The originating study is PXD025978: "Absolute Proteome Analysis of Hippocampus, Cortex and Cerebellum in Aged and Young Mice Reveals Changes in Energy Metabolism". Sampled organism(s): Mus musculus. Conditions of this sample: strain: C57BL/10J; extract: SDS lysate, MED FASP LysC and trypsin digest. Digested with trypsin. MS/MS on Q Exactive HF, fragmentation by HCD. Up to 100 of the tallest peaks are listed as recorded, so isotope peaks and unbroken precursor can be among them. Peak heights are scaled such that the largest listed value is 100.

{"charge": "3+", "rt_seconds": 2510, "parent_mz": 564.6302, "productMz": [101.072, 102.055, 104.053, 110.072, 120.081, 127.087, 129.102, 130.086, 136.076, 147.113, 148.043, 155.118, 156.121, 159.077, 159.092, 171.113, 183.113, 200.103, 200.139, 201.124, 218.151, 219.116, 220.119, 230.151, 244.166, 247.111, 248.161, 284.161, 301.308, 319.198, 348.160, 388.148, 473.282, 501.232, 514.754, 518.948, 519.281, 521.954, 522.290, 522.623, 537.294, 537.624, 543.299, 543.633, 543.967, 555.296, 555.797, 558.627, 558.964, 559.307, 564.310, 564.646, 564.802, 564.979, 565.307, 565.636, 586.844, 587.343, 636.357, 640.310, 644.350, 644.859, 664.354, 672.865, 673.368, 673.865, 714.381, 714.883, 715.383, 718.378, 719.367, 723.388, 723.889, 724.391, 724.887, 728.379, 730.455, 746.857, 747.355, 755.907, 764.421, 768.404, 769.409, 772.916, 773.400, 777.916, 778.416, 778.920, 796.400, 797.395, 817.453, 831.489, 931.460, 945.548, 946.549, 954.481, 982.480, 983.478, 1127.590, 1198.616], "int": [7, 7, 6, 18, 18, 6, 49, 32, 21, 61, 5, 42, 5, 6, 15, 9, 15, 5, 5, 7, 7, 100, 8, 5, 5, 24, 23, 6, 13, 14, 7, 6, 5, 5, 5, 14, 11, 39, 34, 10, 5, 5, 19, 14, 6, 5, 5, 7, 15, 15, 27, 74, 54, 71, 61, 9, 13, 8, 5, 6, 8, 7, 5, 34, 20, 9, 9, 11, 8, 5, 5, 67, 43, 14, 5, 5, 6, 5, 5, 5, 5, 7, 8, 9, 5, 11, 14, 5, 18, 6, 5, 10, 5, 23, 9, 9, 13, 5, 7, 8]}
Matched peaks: 147.113 (y1 +K) | 248.161 (y2 +T) | 319.198 (y3 +A) | 730.455 (y7) | 945.548 (y9 +NT) | 473.282 (y9^2+) | 586.844 (y11^2+ +NI) | 644.350 (y12^2+ +D) | 672.865 (y13^2+ +G) | 723.388 (y14^2+ +T) | 772.916 (y15^2+ +V) | 247.111 (b2 +M[+15.9949]V) | 348.160 (b3 +T) | 773.400 (b15^2+) | 129.102 (y1-18) | 130.086 (y1-17) | 230.151 (y2-18) | 664.354 (y13-17^2+) | 714.381 (y14-18^2+) | 714.883 (y14-17^2+) | 764.421 (y15-17^2+) | 183.113 (b2-64) | 284.161 (b3-64) | 219.116 (a2) | 543.299 (parent-64^3+) | 558.627 (parent-18^3+) | 159.077 (int(TG)) | 201.124 (int(VT)) | 388.148 (int(TGDN)) | 104.053 (imm M) | 220.119 (a2 isotope) | 543.633 (parent-64^3+ isotope) | 543.967 (parent-64^3+ 2nd isotope) | 587.343 (y11^2+ isotope) | 673.368 (y13^2+ isotope) | 673.865 (y13^2+ 2nd isotope) | 715.383 (y14-17^2+ isotope) | 723.889 (y14^2+ isotope) | 724.391 (y14^2+ 2nd isotope) | 724.887 (y14^2+ 3rd isotope) | 946.549 (y9 isotope)
Best match: M[+15.9949]VTGDNINTARAIATK
Certainty: 0.99
Alternatives: none
Modifications: oxidation on M1
Elemental formula: C69H122N22O25S
Cleavages seen: 10 of 15
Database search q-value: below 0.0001
Protein: Plasma membrane calcium-transporting ATPase 1 (Atp2b1, G5E829)
Protein's organism: Mus musculus
Measured neutral mass: 1690.869 Da